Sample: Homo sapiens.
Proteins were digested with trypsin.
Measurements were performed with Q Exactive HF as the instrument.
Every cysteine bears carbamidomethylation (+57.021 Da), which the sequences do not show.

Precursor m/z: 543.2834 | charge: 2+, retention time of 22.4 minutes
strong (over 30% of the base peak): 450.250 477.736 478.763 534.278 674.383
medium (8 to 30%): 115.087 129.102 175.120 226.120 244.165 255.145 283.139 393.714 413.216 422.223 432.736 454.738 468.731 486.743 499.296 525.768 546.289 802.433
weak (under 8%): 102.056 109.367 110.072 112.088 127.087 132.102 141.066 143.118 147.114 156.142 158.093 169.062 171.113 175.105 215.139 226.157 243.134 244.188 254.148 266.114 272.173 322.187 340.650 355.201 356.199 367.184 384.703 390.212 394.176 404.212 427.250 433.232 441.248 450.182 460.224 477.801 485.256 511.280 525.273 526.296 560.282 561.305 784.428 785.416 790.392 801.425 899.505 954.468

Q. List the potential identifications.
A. EGPQKREEL
Est. probability: 99%
Other contenders: none found

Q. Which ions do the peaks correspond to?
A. 102.056 = a1+; 112.088 = imm. R-NH3; 132.102 = y1+; 169.062 = b2-H2O+; 226.120 = internal PQ; 243.134 = y2-H2O+; 266.114 = b3-H2O+; 283.139 = internal GPQ; 394.176 = b4-H2O+; 404.212 = b7-H2O++; 413.216 = b7++; 441.248 = y7-H2O++; 450.250 = y7++; 468.731 = b8-H2O++; 477.736 = b8++; 478.763 = y8++; 534.278 = precursor-H2O++; 546.289 = y4+; 674.383 = y5+; 784.428 = y6-H2O+; 785.416 = y6-NH3+; 802.433 = y6+; 899.505 = y7+; 954.468 = b8+

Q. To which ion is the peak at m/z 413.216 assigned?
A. The peak at m/z 413.216 belongs to b7++, i.e. the first 7 residues (EGPQKRE), charge 2+.